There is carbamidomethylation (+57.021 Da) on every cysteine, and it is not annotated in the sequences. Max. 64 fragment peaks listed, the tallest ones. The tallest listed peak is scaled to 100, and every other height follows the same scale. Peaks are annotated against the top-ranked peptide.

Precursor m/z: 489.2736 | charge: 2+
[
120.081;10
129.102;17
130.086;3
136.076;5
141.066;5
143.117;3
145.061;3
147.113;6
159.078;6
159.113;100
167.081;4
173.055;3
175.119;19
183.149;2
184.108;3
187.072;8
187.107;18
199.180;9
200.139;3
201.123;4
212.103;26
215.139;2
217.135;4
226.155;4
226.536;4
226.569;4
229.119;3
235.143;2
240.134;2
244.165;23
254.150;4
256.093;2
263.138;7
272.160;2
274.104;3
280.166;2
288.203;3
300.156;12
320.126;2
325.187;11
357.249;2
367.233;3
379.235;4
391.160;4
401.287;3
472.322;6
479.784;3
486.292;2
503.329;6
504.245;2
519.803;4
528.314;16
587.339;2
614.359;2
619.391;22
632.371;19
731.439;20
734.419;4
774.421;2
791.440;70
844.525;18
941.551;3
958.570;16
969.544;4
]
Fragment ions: imm F 120.081; internal-GD-CO 145.061; a2 159.113; internal-GD 173.055; y1 175.119; b2 187.107; y2 288.203; internal-GDF 320.126; internal-GDFA 391.160; y3 401.287; y4 472.322; y5 619.391; y6 734.419; y7-NH3 774.421; y7 791.440
Possible identities:
* SVGDFALLR (confidence 0.99)
Mods: none | Formula: C44H72N12O13 | Calculated monoisotopic mass: 976.5342 Da | Explained intensity: 45% | Bonds covered: 7 of 8 | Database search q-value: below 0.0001 | Source protein: Glutamate--tRNA ligase (gltX, H9UAR2) | Taxon: Fervidobacterium pennivorans | Measured neutral mass: 976.533 Da

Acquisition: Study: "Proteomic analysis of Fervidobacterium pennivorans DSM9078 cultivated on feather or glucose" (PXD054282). Sample origin: Fervidobacterium pennivorans DSM 9078. Experimental condition: strain: DSM 9078; genome: CP003260. The protease used was trypsin. The experiment used Orbitrap Exploris 480 as its mass spectrometer.